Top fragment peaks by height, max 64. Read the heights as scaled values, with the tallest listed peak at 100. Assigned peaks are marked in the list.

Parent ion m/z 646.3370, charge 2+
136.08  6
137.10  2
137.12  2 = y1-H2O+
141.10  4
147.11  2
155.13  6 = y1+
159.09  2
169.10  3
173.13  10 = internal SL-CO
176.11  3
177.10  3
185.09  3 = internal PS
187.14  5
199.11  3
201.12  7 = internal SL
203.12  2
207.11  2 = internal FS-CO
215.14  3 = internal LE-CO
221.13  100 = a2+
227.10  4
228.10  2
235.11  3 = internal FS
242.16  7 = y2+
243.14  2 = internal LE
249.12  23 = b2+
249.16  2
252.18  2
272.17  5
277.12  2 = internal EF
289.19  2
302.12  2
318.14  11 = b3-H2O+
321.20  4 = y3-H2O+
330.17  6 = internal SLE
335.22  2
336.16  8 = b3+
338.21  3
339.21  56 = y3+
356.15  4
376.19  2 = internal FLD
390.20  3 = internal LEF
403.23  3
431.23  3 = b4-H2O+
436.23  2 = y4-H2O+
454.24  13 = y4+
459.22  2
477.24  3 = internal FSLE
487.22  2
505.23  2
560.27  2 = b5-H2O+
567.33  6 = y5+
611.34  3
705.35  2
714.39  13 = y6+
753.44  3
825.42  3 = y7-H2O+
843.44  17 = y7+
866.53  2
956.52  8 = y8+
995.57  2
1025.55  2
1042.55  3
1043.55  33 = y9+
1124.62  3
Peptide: TFSLEFLDPSK(+8), probability 99%
Chemical formula: C54[13C]6H90N10[15N]2O19
Monoisotopic mass: 1290.6587 Da
Precursor error: +0.6 ppm
Matched intensity: 80%
Backbone bonds with an ion: 9 of 10
From protein: Lysosomal phospholipase A and acyltransferase (PLA2G15, Q8NCC3)
Location: 121-131
Organism: Homo sapiens
Observed mass: 1290.659 Da

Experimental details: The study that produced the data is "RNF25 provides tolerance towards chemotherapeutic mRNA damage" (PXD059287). In terms of species, the sample is from Homo sapiens. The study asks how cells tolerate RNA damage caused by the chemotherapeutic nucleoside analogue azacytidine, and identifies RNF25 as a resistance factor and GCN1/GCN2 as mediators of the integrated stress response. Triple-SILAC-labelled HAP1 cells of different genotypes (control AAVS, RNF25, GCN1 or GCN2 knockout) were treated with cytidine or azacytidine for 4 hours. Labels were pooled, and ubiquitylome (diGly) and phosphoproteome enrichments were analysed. Recorded for this sample: strain: HAP1; material: cells; dose: 5 µM; time: 4 hours; extract: diGly (ubiquitin remnant) peptide enrichment. Protease used: trypsin. These are HCD spectra acquired on Q Exactive Plus.